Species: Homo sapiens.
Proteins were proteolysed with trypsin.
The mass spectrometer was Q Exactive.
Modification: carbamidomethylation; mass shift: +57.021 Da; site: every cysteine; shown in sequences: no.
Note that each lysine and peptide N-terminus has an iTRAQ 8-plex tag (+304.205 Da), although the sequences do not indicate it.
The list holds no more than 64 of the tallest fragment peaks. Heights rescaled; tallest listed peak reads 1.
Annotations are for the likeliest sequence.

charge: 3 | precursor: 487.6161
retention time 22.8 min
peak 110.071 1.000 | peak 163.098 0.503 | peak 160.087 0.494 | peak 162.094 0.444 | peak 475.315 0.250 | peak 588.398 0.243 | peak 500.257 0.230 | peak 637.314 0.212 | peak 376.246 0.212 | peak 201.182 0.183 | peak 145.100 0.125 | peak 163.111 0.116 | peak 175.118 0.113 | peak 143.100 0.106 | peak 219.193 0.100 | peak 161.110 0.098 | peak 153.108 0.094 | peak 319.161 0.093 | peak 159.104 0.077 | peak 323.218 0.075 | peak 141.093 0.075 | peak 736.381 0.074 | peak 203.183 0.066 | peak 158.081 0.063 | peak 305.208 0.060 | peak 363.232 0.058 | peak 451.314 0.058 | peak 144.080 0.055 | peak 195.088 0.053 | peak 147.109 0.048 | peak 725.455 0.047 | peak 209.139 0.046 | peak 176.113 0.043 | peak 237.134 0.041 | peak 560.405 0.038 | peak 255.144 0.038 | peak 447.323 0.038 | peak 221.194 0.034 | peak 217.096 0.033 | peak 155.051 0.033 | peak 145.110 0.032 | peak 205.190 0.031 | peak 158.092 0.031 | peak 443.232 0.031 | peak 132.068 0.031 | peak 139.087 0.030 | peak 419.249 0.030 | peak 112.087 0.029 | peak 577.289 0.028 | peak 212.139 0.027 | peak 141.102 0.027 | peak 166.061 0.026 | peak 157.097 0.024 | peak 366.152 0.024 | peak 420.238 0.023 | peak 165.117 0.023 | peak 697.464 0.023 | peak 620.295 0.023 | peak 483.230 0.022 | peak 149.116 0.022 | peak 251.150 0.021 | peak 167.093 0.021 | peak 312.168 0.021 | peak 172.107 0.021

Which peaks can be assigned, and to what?
  175.118 y1 +R
  443.232 y5
  500.257 y6 +G
  637.314 y7 +H
  319.161 y7++
  736.381 y8 +V
  376.246 b1 +A
  475.315 b2 +V
  588.398 b3 +L
  725.455 b4 +H
  363.232 b4++
  158.092 y1-NH3
  255.144 y2-NH3
  312.168 y3-NH3
  483.230 y6-NH3
  620.295 y7-NH3
  447.323 a2
  560.405 a3
  697.464 a4
  167.093 internal HG-CO
  195.088 internal HG
  209.139 internal HV-CO
  237.134 internal HV
  251.150 internal LH
  110.071 imm. H
  112.087 imm. R-NH3

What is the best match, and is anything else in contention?
AVLHVHGGGGPR, high, 99%

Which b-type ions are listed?
b1, b2, b3 and b4.

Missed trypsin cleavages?
There are none.

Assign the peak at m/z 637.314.
The identity of the m/z 637.314 peak is y7: the last 7 residues (HGGGGPR), charge 1+.